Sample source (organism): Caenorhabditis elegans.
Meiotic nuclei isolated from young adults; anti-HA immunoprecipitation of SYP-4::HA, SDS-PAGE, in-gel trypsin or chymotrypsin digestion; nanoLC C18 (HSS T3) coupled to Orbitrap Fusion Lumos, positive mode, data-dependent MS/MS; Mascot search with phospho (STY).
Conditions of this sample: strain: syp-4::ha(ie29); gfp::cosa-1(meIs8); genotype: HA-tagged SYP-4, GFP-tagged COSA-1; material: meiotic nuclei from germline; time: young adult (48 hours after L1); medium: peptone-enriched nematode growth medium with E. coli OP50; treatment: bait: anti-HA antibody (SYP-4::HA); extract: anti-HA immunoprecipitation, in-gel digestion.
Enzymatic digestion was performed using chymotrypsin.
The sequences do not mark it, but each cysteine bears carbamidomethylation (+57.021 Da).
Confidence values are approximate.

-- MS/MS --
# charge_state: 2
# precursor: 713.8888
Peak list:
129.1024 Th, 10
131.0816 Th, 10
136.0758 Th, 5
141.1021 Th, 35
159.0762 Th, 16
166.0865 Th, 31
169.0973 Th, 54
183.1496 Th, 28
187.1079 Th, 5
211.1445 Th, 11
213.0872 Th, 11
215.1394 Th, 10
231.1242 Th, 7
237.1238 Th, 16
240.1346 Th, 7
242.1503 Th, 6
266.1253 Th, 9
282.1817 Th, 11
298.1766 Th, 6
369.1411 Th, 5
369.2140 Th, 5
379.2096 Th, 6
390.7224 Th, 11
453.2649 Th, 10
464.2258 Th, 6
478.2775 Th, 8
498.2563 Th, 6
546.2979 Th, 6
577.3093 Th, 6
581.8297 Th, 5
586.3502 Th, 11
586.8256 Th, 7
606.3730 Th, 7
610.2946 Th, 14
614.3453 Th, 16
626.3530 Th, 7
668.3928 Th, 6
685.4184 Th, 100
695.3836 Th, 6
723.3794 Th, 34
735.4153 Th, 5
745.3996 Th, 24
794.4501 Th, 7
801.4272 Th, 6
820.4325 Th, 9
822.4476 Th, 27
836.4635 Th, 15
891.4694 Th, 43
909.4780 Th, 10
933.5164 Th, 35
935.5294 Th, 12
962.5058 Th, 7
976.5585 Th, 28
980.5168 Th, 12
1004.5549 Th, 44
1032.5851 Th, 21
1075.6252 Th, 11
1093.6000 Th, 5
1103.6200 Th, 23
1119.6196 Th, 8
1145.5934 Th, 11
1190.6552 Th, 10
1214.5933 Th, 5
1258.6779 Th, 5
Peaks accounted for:
141.1021 → a2
166.0865 → y1
169.0973 → b2
237.1238 → y2
282.1817 → b3
298.1766 → int PIS
369.2140 → b4
379.2096 → int HQL
478.2775 → int HQLV
498.2563 → b5
586.8256 → b11-H2O 2+
626.3530 → b6
745.3996 → b7-H2O
801.4272 → y7
891.4694 → b8
976.5585 → a9
1004.5549 → b9
1075.6252 → a10
1103.6200 → b10
1145.5934 → y10
1190.6552 → b11
1258.6779 → y11
Potential peptides:
* APISEKHQLVSAF, probability 99%
Molecular formula: C65H103N17O19
Theoretical neutral mass: 1425.7616 Da
Precursor error: +1.0 ppm
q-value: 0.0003
From protein: Vitellogenin-6 (vit-6, P18948)
Species: Caenorhabditis elegans
Observed mass: 1425.763 Da